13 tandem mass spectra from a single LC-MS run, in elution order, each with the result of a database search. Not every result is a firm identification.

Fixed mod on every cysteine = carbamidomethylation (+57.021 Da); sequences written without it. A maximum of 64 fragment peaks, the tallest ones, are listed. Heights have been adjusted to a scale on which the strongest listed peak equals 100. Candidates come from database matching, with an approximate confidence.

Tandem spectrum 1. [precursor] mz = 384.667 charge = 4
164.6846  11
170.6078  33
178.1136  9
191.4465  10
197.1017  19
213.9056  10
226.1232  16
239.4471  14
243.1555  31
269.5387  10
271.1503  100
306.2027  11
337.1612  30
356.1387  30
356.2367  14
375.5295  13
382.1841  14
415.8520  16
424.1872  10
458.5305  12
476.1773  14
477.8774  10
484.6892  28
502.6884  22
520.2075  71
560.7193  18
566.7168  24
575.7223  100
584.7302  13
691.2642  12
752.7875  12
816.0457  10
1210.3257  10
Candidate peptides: {"GRGPEAQEGRPAESG with a calcium ion in place of two protons (+37.947 Da) (unlocalised)": "40%", "none of these": "60%"}
Identified fragments: b3 at 271.1503, y11-H2O^2 at 575.7223, y10^2 at 520.2075, a3 at 243.1555, y7^2 at 356.1387, y9^2 at 484.6892, b2-NH3 at 197.1017, y9-NH3^2 at 476.1773, y11^2 at 584.7302, b13^3 at 458.5305

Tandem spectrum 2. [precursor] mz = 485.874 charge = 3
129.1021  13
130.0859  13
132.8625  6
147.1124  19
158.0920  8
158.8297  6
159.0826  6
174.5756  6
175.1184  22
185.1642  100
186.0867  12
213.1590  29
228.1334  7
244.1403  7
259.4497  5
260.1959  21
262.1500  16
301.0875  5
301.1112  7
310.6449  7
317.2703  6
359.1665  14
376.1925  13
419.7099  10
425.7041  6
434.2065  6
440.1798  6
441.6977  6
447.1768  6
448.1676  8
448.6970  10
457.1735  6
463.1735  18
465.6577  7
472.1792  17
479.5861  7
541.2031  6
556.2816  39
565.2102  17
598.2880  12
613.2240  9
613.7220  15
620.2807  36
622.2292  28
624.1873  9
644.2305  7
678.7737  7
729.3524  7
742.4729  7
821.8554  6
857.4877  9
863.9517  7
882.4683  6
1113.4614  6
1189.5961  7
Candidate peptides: {"VLNADPSDPM[Oxidation]NSR and an aluminium ion in place of three protons (+23.958 Da), position not fixed by the fragments": "80%", "VLNADPSDP[Oxidation]MNSR plus an aluminium ion in place of three protons (+23.958 Da), site not determined": "10%"}
Protein match: Uncharacterized protein (NVIE_1457, A0A060HQ44)
Location: 62-74
Identified fragments (top candidate): a2 at 185.1642, y5-CH4SO at 556.2816, y5 at 620.2807, b2 at 213.1590, y11^2 at 622.2292, y1 at 175.1184, y8-H2O^2 at 463.1735, y10^2 at 565.2102, y8^2 at 472.1792, y2 at 262.1500, y11-NH3^2 at 613.7220, y3-NH3 at 359.1665, y3 at 376.1925, int(NA) at 186.0867, y11-H2O^2 at 613.2240, y1-NH3 at 158.0920, y5^2 at 310.6449, int(LN) at 228.1334, y12^2 at 678.7737, int(NAD) at 301.1112, y2-H2O at 244.1403, y8-CH4SO^2 at 440.1798

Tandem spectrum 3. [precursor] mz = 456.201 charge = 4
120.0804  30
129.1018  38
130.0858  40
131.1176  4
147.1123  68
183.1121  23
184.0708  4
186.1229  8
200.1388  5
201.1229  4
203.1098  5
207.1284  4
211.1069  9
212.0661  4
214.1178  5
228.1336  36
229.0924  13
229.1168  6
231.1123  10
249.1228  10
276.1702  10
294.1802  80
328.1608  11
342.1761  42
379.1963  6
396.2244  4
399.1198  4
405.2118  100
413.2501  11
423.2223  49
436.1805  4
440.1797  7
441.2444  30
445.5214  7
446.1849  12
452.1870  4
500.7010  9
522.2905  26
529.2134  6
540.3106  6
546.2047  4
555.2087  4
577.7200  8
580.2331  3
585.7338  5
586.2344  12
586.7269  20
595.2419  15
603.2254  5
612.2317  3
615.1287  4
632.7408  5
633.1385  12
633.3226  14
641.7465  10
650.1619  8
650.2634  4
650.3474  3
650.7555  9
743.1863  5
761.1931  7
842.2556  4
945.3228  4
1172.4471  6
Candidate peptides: {"INNVVSM[Oxidation]SDGDQVEFK with an aluminium ion in place of three protons (+23.958 Da) (unlocalised)": "90%"}
Protein match: Uncharacterized protein (NVIE_016740, A0A060HS03)
Location: 558-573
Identified fragments: y3-H2O at 405.2118, y2 at 294.1802, y1 at 147.1123, y3 at 423.2223, b3 at 342.1761, y1-NH3 at 130.0858, y1-H2O at 129.1018, b2 at 228.1336, b4 at 441.2444, immonium F at 120.0804, y4 at 522.2905, y5-NH3 at 633.3226, int(NN) at 229.0924, a4 at 413.2501, int(NNV) at 328.1608, y2-H2O at 276.1702, y11^2 at 641.7465, b2-NH3 at 211.1069, int(NV-CO) at 186.1229, int(VE) at 229.1168, b11 at 1172.4471, b5 at 540.3106, y3-H2O^2 at 203.1098, a2 at 200.1388, int(NV) at 214.1178, y11-H2O^2 at 632.7408, int(VE-CO) at 201.1229, y5 at 650.3474

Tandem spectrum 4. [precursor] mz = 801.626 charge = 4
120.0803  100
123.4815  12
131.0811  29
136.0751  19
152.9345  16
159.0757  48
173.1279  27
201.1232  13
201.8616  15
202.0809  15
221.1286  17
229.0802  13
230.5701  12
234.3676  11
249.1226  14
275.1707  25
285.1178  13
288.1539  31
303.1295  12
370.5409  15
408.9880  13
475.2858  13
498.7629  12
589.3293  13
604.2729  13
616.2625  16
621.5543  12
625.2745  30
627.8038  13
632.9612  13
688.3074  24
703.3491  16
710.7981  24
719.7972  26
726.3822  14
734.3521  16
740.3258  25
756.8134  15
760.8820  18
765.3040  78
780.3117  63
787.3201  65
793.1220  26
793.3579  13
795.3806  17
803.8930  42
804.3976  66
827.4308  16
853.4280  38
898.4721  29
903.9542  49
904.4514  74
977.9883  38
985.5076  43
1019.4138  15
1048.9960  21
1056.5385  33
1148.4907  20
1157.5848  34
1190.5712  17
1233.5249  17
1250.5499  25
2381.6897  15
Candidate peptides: {"ASGTYAHTSGTNTFTVSNTFTASATHTNVQK via the M+1 peak": "25%", "ASGTYAHTSGTNTFTVSN[Deamidated]TFTASATHTNVQK": "20%", "ASGTYAHTSGTN[Deamidated]TFTVSNTFTASATHTNVQK": "5%", "none of these": "50%"}
Identified fragments (top candidate): immonium F at 120.0803, y17^2+i at 904.4514, y15^2+i at 804.3976, y17^2 at 903.9542, b2 at 159.0757, y9 at 985.5076, y15^2 at 803.8930, y16^2 at 853.4280, y11 at 1157.5848, y10 at 1056.5385, int(TVS) at 288.1539, b13^2 at 625.2745, a2 at 131.0811, y8 at 898.4721, int(TV-CO) at 173.1279, y2 at 275.1707, b15-H2O^2 at 740.3258, b7 at 688.3074, b12 at 1148.4907, immonium Y at 136.0751, int(TF-CO) at 221.1286, y15-NH3^2 at 795.3806, y7 at 827.4308, b13-H2O^2 at 616.2625, y13^2 at 703.3491, int(SN) at 202.0809, y6 at 726.3822, int(TF) at 249.1226, y5 at 589.3293, int(SNT-H2O) at 285.1178, int(TV) at 201.1232, int(SNT) at 303.1295

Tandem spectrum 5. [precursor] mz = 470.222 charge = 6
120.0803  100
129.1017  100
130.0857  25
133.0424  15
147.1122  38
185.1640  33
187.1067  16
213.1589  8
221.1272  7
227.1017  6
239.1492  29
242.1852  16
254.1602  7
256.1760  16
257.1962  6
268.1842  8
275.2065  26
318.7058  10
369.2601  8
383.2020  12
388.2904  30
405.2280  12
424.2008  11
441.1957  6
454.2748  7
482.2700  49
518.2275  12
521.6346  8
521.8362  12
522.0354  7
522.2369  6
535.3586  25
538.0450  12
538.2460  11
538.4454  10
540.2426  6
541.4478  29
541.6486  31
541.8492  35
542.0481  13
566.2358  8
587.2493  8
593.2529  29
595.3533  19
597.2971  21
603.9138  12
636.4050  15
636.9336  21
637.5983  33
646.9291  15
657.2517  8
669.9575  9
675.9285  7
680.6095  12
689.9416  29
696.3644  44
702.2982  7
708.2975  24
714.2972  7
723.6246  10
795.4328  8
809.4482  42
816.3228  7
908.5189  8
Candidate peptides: {"LVRPEVDVMCTAFHDNEETFLKK plus a calcium ion in place of two protons (+37.947 Da), site not determined": "90%"}
Protein match: Albumin (ALB, P02768)
Location: 139-161
Identified fragments: y1-H2O at 129.1017, immonium F at 120.0803, int(VRPE) at 482.2700, b7 at 809.4482, y1 at 147.1122, a2 at 185.1640, y3 at 388.2904, y14^3 at 593.2529, y2 at 275.2065, y1-NH3 at 130.0857, y4 at 535.3586, y17^3 at 708.2975, y15^3 at 636.9336, b5 at 595.3533, int(LK) at 242.1852, int(VR) at 256.1760, y5 at 636.4050, immonium C(cam) at 133.0424, int(RPE) at 383.2020, b7^2 at 405.2280, y5^2 at 318.7058, y16^3 at 669.9575, b2 at 213.1589, b3 at 369.2601, y4^2 at 268.1842, b8 at 908.5189, int(RP) at 254.1602, int(PE) at 227.1017, y2-H2O at 257.1962, int(PEVD) at 441.1957

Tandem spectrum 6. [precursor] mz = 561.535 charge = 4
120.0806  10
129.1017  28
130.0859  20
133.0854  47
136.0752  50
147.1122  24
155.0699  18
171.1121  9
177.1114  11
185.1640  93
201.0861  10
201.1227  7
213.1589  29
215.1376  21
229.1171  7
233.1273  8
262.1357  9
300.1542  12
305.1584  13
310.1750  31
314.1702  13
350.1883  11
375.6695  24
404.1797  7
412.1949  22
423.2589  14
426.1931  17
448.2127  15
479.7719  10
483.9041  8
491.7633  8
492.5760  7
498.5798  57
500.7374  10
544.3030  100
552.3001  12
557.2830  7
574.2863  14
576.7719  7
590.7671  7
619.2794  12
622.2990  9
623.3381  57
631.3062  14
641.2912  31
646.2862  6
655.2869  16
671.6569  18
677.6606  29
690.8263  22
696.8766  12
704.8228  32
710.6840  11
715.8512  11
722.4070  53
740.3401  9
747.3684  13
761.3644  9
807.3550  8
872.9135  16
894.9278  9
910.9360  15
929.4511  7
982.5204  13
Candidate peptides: {"LVELGAETPAKNPYVAELYK plus a calcium ion in place of two protons (+37.947 Da), site not determined": "90%"}
Identified fragments: a2 at 185.1640, y5 at 623.3381, y6 at 722.4070, immonium Y at 136.0752, y2 at 310.1750, y18^3 at 677.6606, b2 at 213.1589, y1-H2O at 129.1017, y1 at 147.1122, y1-NH3 at 130.0859, b17^2 at 910.9360, y3 at 423.2589, b11^2 at 574.2863, b12^2 at 631.3062, int(AEL) at 314.1702, y8 at 982.5204, int(ELG) at 300.1542, y4 at 552.3001, y12^2 at 696.8766, y19^3 at 710.6840, int(AE) at 201.0861, b14^2 at 761.3644, y16^2 at 894.9278, int(LG) at 171.1121, b12-H2O^2 at 622.2990, y8^2 at 491.7633, int(VE-CO) at 201.1227, int(VE) at 229.1171, precursor-NH3^4 at 557.2830

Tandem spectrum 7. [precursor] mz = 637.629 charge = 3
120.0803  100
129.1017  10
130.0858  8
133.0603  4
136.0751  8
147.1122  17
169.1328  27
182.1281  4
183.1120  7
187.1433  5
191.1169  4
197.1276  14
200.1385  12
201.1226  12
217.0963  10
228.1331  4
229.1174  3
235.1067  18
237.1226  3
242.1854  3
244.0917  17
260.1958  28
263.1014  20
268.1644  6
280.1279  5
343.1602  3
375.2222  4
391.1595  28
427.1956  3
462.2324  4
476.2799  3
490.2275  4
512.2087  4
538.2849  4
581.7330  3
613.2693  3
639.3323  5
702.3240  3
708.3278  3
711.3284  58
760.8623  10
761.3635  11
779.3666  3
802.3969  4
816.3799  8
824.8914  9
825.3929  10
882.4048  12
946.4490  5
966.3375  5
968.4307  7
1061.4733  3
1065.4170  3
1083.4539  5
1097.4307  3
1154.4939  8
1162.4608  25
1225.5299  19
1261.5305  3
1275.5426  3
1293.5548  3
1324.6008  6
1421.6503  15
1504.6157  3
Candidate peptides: {"FDQVPVAADGSYTYDLK with a sodium ion in place of a proton (+21.982 Da); the site is not settled": "90%"}
Protein match: PEFG-CTERM sorting domain-containing protein (NVIE_013530, A0A060HPV9)
Location: 77-93
Identified fragments: immonium F at 120.0803, y13^2 at 711.3284, y2 at 260.1958, b3 at 391.1595, int(VP-CO) at 169.1328, b2 at 263.1014, y11 at 1225.5299, a2 at 235.1067, y1 at 147.1122, int(DQ) at 244.0917, y13 at 1421.6503, int(VP) at 197.1276, int(QV-CO) at 200.1385, y16^2 at 882.4048, int(DL-CO) at 201.1226, y14^2+i at 761.3635, y15^2+i at 825.3929, y1-H2O at 129.1017, y14^2 at 760.8623, y15^2 at 824.8914, immonium Y at 136.0751, y15-NH3^2 at 816.3799, y10 at 1154.4939, y1-NH3 at 130.0858, int(PVA) at 268.1644, y12 at 1324.6008, y9 at 1083.4539, y8 at 946.4490, y5 at 639.3323, b4 at 490.2275, y4 at 538.2849, y3 at 375.2222, int(QV) at 228.1331, y6 at 802.3969, a4 at 462.2324, y11^2 at 613.2693, int(DQV) at 343.1602, y13-H2O^2 at 702.3240, int(DL) at 229.1174, y2-H2O at 242.1854

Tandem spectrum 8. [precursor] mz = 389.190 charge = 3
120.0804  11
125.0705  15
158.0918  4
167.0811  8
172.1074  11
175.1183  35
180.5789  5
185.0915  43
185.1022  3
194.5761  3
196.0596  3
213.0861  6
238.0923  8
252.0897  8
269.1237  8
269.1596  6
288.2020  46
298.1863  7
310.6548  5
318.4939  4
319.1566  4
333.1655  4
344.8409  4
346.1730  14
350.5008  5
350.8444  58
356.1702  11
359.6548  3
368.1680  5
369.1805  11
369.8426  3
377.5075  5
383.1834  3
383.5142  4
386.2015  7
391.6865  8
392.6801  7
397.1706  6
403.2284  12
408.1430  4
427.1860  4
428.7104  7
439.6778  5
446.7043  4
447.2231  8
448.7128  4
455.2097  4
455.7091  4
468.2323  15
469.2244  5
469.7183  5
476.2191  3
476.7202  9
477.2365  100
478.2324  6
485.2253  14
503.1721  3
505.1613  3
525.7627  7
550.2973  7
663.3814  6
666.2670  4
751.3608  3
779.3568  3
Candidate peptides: no reliable match

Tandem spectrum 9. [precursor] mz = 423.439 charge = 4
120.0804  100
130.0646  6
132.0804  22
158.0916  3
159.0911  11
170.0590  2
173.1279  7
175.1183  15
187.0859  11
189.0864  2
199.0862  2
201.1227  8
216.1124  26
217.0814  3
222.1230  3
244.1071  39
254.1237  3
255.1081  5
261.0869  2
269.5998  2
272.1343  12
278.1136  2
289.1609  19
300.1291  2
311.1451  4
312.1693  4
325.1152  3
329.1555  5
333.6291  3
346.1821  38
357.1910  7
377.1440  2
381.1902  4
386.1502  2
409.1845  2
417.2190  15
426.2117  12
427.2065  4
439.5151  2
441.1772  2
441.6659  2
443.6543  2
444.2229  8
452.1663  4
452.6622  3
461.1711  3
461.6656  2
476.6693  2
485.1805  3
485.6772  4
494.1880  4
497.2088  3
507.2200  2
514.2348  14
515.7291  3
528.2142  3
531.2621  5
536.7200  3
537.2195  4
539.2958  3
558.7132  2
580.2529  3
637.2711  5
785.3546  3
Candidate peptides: {"GWLSLFSESENAGNR + an aluminium ion in place of three protons (+23.958 Da) (site open)": "90%"}
Protein match: Ammonia monooxygenase subunit B (amoB, A0A060HVN7)
Location: 76-90
Identified fragments: immonium F at 120.0804, b2 at 244.1071, y3 at 346.1821, a2 at 216.1124, y2 at 289.1609, y4 at 417.2190, y1 at 175.1183, y5-NH3 at 514.2348, b4-H2O at 426.2117, y2-NH3 at 272.1343, immonium W at 159.0911, b4 at 444.2229, int(LS) at 201.1227, b3 at 357.1910, int(LS-CO) at 173.1279, y5 at 531.2621, y3-NH3 at 329.1555, y9^2 at 494.1880, y9-NH3^2 at 485.6772, b5-H2O at 539.2958, y9-H2O^2 at 485.1805, y1-NH3 at 158.0916, int(SE) at 217.0814, y10-H2O^2 at 558.7132, y8-H2O^2 at 441.6659, y14^4 at 409.1845, int(SE-CO) at 189.0864

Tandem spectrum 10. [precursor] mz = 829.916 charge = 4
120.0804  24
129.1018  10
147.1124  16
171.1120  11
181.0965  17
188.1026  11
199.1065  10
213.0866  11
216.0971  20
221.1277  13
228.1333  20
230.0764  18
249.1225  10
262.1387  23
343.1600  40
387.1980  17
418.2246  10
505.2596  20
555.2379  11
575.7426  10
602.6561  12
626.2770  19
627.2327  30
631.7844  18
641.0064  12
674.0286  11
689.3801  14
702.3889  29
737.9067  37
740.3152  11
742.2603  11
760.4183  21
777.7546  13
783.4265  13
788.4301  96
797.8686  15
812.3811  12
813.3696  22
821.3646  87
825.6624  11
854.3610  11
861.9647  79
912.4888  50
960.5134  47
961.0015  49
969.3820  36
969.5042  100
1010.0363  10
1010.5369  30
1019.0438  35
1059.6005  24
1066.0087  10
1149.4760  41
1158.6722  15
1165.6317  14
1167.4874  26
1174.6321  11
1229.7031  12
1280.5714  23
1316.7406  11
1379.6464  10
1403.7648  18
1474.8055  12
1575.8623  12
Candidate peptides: unassigned

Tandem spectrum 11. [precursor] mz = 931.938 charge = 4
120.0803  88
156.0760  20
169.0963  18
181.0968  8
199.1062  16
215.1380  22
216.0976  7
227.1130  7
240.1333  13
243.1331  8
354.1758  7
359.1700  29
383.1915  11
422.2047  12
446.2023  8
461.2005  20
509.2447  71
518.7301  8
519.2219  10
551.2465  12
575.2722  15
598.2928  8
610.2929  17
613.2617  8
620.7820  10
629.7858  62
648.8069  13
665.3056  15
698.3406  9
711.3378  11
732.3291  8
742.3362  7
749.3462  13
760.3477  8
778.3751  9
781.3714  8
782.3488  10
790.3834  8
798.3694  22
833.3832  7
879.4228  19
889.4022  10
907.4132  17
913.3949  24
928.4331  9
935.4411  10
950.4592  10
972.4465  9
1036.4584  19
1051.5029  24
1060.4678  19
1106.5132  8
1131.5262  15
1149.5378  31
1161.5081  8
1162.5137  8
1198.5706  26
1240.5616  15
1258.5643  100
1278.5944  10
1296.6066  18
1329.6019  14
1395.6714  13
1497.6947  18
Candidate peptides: {"EIGTSSGQFELFVTTANSPFNPAAPTFDSTTPANAH": "99%"}
Modified residues: none
Theoretical neutral mass: 3723.7329 Da
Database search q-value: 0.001
Protein match: Uncharacterized protein (NVIE_016740, A0A060HS03)
Location: 102-137
Peptide ends: one end was not made by the enzyme
Identified fragments: y12 at 1258.5643, immonium F at 120.0803, y5 at 509.2447, y12^2 at 629.7858, b11 at 1149.5378, int(PFN) at 359.1700, y9 at 913.3949, a2 at 215.1380, y8 at 798.3694, int(PTFD) at 461.2005, y1 at 156.0760, a9 at 879.4228, y10 at 1060.4678, b10 at 1036.4584, int(PA) at 169.0963, b12 at 1296.6066, y15 at 1497.6947, y6 at 610.2929, b9 at 907.4132, int(PT) at 199.1062, b11-H2O at 1131.5262, y13^2 at 665.3056, y12-H2O at 1240.5616, y13 at 1329.6019, b13 at 1395.6714, int(PAA) at 240.1333, y15^2 at 749.3462, b4-H2O at 383.1915, y7 at 711.3378, b9-H2O at 889.4022, b12-H2O at 1278.5944, y12-H2O^2 at 620.7820, y18^2 at 928.4331, b8 at 760.3477, int(PT-H2O) at 181.0968, b2 at 243.1331, int(PFNPAA) at 598.2928, y11+i at 1162.5137, y11 at 1161.5081, int(NSPF) at 446.2023, int(NPAA) at 354.1758, y2 at 227.1130, b8-H2O at 742.3362

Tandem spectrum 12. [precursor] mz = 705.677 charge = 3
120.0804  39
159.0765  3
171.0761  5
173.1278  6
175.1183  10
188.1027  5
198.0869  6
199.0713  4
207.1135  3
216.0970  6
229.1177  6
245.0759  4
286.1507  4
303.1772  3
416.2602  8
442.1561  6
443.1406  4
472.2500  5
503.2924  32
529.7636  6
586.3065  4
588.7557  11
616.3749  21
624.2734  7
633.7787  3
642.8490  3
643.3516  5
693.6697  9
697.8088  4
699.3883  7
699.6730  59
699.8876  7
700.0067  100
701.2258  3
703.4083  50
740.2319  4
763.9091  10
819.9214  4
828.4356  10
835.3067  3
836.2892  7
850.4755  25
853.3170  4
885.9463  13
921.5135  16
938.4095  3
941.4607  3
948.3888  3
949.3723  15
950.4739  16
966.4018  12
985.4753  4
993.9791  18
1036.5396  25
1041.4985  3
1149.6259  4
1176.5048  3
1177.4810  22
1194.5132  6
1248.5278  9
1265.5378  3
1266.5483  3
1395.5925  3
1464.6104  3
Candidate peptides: {"QSEDEELLIDAFSLSLQR plus a sodium ion in place of a proton (+21.982 Da), site not determined": "90%"}
Protein match: DUF432 domain-containing protein (NVIE_000120, A0A060HBN5)
Location: 139-156
Identified fragments: precursor-NH3^3 at 700.0067, precursor-H2O^3 at 699.6730, y6 at 703.4083, immonium F at 120.0804, y4 at 503.2924, y7 at 850.4755, y9 at 1036.5396, b10-NH3 at 1177.4810, y5 at 616.3749, y17^2 at 993.9791, y8 at 921.5135, y16^2 at 950.4739, b8-NH3 at 949.3723, y15^2 at 885.9463, b8 at 966.4018, y14^2 at 828.4356, y1 at 175.1183, y13^2 at 763.9091, b11-NH3 at 1248.5278, y3 at 416.2602, b7-NH3 at 836.2892, b2-H2O at 198.0869, b4-H2O at 442.1561, b10 at 1194.5132, b2 at 216.0970, int(ID) at 229.1177, a2 at 188.1027, b2-NH3 at 199.0713, y2-NH3 at 286.1507, b7 at 853.3170, b6 at 740.2319, int(ED) at 245.0759, y10 at 1149.6259, y17-NH3^2 at 985.4753, y14-NH3^2 at 819.9214, b4-NH3 at 443.1406, b11+i at 1266.5483, y2 at 303.1772, a8 at 938.4095, b7-H2O at 835.3067, b12-NH3 at 1395.5925, b8-H2O at 948.3888, b11 at 1265.5378, y16-H2O^2 at 941.4607, b10-H2O at 1176.5048

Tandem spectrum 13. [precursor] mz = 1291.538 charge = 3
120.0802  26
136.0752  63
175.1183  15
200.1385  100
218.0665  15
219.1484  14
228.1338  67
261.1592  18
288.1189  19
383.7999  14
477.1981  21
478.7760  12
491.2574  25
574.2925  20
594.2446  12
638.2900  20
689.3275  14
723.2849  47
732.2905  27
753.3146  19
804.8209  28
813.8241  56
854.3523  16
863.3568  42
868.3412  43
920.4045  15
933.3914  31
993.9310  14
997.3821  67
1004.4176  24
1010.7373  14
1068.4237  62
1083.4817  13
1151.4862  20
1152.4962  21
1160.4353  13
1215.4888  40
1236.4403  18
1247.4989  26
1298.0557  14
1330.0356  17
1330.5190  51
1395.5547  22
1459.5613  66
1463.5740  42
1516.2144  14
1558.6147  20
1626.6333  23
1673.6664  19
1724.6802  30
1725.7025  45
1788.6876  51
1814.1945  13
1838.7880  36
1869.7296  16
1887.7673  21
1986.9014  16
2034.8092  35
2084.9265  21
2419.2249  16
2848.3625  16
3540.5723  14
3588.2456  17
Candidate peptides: {"NIADSKN[Deamidated]DN[Deamidated]GTDSEYVIFVDDVEDFAEDDM[Oxidation]GSATR": "85%", "none of these": "15%"}
Modified residues: deamidation on N7, deamidation on N9 and oxidation on M30
Theoretical neutral mass: 3871.6014 Da
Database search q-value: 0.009
Protein match: PEFG-CTERM sorting domain-containing protein (NVIE_013530, A0A060HPV9)
Location: 182-216
Identified fragments: a2 at 200.1385, b2 at 228.1338, y9 at 997.3821, y13 at 1459.5613, immonium Y at 136.0752, y10 at 1068.4237, b15^2 at 813.8241, y12 at 1330.5190, y16 at 1788.6876, b14-H2O^2 at 723.2849, b16 at 1725.7025, y8 at 868.3412, b14 at 1463.5740, b16^2 at 863.3568, y11 at 1215.4888, b17 at 1838.7880, y18 at 2034.8092, y9-CH4SO at 933.3914, y16-CH4SO at 1724.6802, b15-H2O^2 at 804.8209, b14^2 at 732.2905, b12 at 1247.4989, immonium F at 120.0802, y5 at 491.2574, b15 at 1626.6333, y13-CH4SO at 1395.5547, b19 at 2084.9265, int(FVDD) at 477.1981, y17 at 1887.7673, y11-CH4SO+i at 1152.4962, y6 at 638.2900, y6-CH4SO at 574.2925, y11-CH4SO at 1151.4862, y14 at 1558.6147, y7 at 753.3146, y15 at 1673.6664, int(IF) at 261.1592, y17-H2O at 1869.7296, b16-H2O^2 at 854.3523, y1 at 175.1183

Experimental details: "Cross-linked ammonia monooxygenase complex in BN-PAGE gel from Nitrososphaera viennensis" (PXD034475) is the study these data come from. Organism: Nitrososphaera viennensis EN76. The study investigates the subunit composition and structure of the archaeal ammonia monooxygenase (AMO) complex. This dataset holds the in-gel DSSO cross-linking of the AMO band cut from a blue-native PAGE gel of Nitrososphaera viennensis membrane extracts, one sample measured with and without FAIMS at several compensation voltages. Recorded for this sample: strain: EN76; material: membrane protein complex (ammonia monooxygenase band); treatment: DSSO cross-linking; medium: freshwater medium with ammonium chloride and pyruvate, continuous culture; extract: DDM membrane extract, BN-PAGE band 7. Digestion was done with trypsin. Fragmentation by HCD; spectra measured on Q Exactive HF.